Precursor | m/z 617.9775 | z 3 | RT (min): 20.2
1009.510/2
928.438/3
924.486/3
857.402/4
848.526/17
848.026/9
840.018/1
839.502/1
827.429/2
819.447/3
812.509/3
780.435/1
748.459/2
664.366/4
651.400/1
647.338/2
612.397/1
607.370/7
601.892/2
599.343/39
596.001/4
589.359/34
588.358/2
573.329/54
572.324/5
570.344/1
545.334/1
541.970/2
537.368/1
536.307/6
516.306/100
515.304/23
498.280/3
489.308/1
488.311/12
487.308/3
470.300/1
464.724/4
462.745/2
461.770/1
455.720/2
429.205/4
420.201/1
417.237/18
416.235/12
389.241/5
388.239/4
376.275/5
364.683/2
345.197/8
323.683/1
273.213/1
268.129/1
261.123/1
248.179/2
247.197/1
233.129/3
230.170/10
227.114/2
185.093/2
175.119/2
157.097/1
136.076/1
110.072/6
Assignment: (+229.16)-MHTEEAPYQC(+57.02)K(+229.16)
P(correct): 90%
Other candidates: none in contention
PTMs: a TMT 6/10/11-plex tag on the N-terminus, carbamidomethylation on C10 and a TMT 6/10/11-plex tag on K11; Chemical formula: C74[13C]8H128N18[15N]2O24S2; Calculated mass: 1850.9061 Da; Error: +2.5 ppm; Explained intensity: 13%; Bonds covered: 7 of 10; Protein: Zinc finger and SCAN domain containing 21 (Zscan21, Q6AXN8); Residues: 434-444; Measured neutral mass: 1850.911 Da; Residues the ladder does not order: M1-E4
Fragment matches:
110.072	Imm-H
136.076	Imm-Y
230.170	tag ion
364.683	b4(2+)
376.275	y1
420.201	b5-H2O(2+)
429.205	b5(2+)
455.720	b6-H2O(2+)
462.745	y5(2+)
464.724	b6(2+)
536.307	y2
647.338	y3-NH3
664.366	y3
827.429	y4
857.402	b5
924.486	y5
928.438	b6

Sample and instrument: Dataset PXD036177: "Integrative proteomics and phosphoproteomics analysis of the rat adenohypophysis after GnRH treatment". Sample source (organism): Rattus norvegicus. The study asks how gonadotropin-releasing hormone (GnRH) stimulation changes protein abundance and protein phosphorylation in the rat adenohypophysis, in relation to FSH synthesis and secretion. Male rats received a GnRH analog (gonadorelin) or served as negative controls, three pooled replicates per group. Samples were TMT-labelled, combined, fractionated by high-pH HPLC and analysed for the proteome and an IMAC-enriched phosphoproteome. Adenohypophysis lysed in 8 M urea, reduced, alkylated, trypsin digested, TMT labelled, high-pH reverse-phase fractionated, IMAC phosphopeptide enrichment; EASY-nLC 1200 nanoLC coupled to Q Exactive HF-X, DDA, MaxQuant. Experimental condition: material: adenohypophysis; multiplexed conditions: negative control and GnRH (gonadorelin) treated. The protein sample was treated with trypsin for digestion. Fragmentation = HCD.